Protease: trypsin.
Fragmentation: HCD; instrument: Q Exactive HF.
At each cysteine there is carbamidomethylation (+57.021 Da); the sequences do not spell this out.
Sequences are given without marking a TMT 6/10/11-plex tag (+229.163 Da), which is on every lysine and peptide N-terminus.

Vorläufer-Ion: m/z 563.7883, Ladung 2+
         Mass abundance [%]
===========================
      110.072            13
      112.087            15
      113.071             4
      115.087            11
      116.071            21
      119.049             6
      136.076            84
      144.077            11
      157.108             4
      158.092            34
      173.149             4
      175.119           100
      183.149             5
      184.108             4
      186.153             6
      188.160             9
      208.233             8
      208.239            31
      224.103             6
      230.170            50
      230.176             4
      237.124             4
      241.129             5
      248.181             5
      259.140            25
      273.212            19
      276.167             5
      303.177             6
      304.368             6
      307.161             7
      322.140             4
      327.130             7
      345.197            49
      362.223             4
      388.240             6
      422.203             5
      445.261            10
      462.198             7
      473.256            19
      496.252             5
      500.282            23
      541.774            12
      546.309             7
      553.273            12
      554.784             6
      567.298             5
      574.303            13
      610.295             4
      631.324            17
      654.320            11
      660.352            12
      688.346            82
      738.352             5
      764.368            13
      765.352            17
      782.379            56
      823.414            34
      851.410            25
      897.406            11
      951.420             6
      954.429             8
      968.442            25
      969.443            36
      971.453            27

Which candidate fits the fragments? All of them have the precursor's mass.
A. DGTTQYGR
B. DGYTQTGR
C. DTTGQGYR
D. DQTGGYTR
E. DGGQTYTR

Candidate D. b and y ions matched to peaks: 3 for A, 3 for B, 3 for C, 12 for D and 6 for E.

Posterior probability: 0.99
Explained peaks:
112.087  Imm-R-NH3
136.076  Imm-Y
157.108  y1-H2O+
158.092  y1-NH3+
175.119  y1+
230.170  tag ion
259.140  y2-NH3+
276.167  y2+
322.140  internal GYT
345.197  b1+
422.203  y3-NH3+
445.261  a2+
473.256  b2+
496.252  y4+
546.309  a3+
553.273  y5+
554.784  precursor-H2O++
574.303  b3+
631.324  b4+
654.320  y6+
660.352  a5+
688.346  b5+
764.368  y7-H2O+
765.352  y7-NH3+
782.379  y7+
823.414  a6+
851.410  b6+